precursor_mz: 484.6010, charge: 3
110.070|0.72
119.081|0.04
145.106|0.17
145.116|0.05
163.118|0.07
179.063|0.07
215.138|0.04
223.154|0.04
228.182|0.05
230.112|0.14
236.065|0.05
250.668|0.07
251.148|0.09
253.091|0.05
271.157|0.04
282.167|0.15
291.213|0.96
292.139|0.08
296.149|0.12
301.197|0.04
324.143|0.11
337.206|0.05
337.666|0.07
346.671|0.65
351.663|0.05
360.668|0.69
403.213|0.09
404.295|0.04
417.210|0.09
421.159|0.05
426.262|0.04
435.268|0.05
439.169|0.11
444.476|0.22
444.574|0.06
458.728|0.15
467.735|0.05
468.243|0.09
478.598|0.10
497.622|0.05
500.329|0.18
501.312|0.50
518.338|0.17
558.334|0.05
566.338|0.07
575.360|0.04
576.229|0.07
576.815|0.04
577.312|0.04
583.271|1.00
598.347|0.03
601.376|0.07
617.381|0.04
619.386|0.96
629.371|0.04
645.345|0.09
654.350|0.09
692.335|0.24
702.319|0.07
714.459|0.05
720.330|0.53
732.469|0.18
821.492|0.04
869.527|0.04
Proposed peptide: (itraq4)-HWDHLTQVK(itraq4)
ID confidence: 99%
Modifications: an iTRAQ 4-plex tag on the N-terminus and an iTRAQ 4-plex tag on K9 | Precursor mass error: -7.8 ppm | Matched intensity: 76% | Cleavages seen: 7 of 8 | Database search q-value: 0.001 | Protein: Enoyl-CoA hydratase, mitochondrial (ECHS1, P30084) | Protein positions: 119-127 | Protein's organism: Homo sapiens
Peak labels: 110.070 imm H; 145.106 whole tag; 215.138 internal LT; 223.154 internal HL-28; 230.112 internal TQ; 251.148 internal HL; 253.091 internal DH; 282.167 b1; 291.213 y1; 292.139 b3^2; 351.663 b4-18^2; 360.668 b4^2; 417.210 b5^2; 426.262 y6-18^2; 435.268 y6^2; 439.169 internal WDH; 458.728 b6-18^2; 467.735 b6^2; 468.243 b2; 478.598 prec-18^3; 500.329 y3-18; 501.312 y3-17; 518.338 y3; 576.815 y8-18^2; 577.312 y8-17^2; 583.271 b3; 601.376 y4-18; 619.386 y4; 692.335 a4; 702.319 b4-18; 714.459 y5-18; 720.330 b4; 732.469 y5; 869.527 y6

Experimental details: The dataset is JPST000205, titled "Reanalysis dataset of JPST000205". Organism: Homo sapiens. Sample details: strain: HCT116; material: cells; health: colorectal cancer; itraq mix: metastatic clone (116, 117) vs non-metastatic parent clone (114, 115). Protease: trypsin. Spectrometer: LTQ Orbitrap Velos.